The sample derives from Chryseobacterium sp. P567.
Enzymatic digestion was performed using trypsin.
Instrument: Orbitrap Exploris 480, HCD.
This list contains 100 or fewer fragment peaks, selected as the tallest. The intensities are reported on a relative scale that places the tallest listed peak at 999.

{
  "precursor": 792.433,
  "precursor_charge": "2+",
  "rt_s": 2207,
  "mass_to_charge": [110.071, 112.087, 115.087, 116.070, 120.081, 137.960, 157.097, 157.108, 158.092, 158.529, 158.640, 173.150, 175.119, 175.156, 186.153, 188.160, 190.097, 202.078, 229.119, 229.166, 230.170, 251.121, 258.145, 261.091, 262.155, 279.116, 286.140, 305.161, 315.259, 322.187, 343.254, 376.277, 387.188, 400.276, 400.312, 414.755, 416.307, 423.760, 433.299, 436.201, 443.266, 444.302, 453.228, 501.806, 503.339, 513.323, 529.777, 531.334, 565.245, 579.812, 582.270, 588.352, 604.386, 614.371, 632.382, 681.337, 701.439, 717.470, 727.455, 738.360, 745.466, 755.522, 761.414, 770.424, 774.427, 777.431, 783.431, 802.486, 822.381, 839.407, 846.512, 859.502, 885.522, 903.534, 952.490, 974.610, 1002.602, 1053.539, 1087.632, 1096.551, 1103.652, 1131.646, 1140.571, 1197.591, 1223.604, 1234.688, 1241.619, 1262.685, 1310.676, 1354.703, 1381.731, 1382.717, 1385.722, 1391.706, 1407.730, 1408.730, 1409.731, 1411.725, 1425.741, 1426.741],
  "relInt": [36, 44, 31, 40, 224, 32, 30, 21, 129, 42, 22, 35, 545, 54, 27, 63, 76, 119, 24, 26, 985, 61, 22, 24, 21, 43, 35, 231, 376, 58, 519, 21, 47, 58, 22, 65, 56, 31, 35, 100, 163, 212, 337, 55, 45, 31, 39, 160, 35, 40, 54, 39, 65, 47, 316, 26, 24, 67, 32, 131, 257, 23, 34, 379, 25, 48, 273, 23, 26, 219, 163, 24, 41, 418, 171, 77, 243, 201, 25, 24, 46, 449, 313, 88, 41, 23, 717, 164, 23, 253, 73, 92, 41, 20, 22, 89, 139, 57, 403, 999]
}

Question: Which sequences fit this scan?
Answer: (tmt)-LTSTITGVEMFR, 0.99

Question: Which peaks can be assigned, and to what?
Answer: y1 at 175.12; y2 at 322.19; y3 at 453.23; y4 at 582.27; y5 at 681.34; y6 at 738.36; y7 at 839.41; y8 at 952.49; y9 at 1053.54; y10 at 1140.57; y11 at 1241.62; b1 at 343.25; b2 at 444.30; b3 at 531.33; b4 at 632.38; b5 at 745.47; b6 at 846.51; b7 at 903.53; b8 at 1002.60; b9 at 1131.65; b10 at 1262.69; y1-H2O at 157.11; y1-NH3 at 158.09; y2-NH3 at 305.16; y3-NH3 at 436.20; y4-NH3 at 565.25; y7-NH3 at 822.38; y11-H2O at 1223.60; b3-H2O at 513.32; b4-H2O at 614.37; b5-H2O at 727.46; b7-H2O at 885.52; a1 at 315.26; a2 at 416.31; a3 at 503.34; a4 at 604.39; a5 at 717.47; a8 at 974.61; a9 at 1103.65; a10 at 1234.69; prec-H2O++ at 783.43; internal GV at 157.10; internal VE at 229.12; internal MF-CO at 251.12; internal TGV at 258.15; internal EM at 261.09; internal MF at 279.12; internal GVE at 286.14; internal TGVE at 387.19; imm R-NH3 at 112.09; imm F at 120.08; whole tag at 230.17

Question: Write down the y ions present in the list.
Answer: y1, y2, y3, y4, y5, y6, y7, y8, y9, y10 and y11.